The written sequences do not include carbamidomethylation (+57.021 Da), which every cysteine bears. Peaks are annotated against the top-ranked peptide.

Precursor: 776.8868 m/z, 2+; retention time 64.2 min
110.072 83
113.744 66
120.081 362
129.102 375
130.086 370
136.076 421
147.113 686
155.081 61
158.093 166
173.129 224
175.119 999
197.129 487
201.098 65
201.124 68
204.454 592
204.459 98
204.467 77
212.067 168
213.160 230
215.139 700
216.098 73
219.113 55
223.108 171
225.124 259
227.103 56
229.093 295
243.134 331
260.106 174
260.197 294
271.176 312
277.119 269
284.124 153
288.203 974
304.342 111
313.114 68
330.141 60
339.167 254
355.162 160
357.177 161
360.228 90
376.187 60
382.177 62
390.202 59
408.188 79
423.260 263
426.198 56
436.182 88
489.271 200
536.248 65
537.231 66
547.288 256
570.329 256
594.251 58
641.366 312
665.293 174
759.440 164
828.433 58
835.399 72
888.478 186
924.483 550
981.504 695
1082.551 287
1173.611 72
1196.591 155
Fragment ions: 147.113 y1 +K | 260.197 y2 +I | 423.260 y3 +Y | 570.329 y4 +F | 641.366 y5 +A | 924.483 y8 +PGE | 981.504 y9 +G | 1082.551 y10 +T | 1196.591 y11 +N | 243.134 b2 +EL | 357.177 b3 +N | 129.102 y1-H2O | 130.086 y1-NH3 | 225.124 b2-H2O | 339.167 b3-H2O | 215.139 a2 | 155.081 int GP | 201.098 int NN-CO | 216.098 int NT | 219.113 int AF | 229.093 int NN | 284.124 int PGE | 330.141 int NNT | 355.162 int PGEA | 382.177 int AFY | 665.293 int PGEAFY | 120.081 F immonium | 136.076 Y immonium
What it could be:
1. ELNNTGPGEAFYIK, probability 99%
Modifications: none
Elemental formula: C70H105N17O23
Theoretical neutral mass: 1551.7569 Da
Mass error: +1.4 ppm
Matched intensity: 53%
Cleavages seen: 10 of 13
Observed mass: 1551.759 Da
Stretches of unproven order: E1-L2, P7-E9

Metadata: Enzyme used for proteolysis: trypsin. Measurements were performed with Q Exactive as the instrument.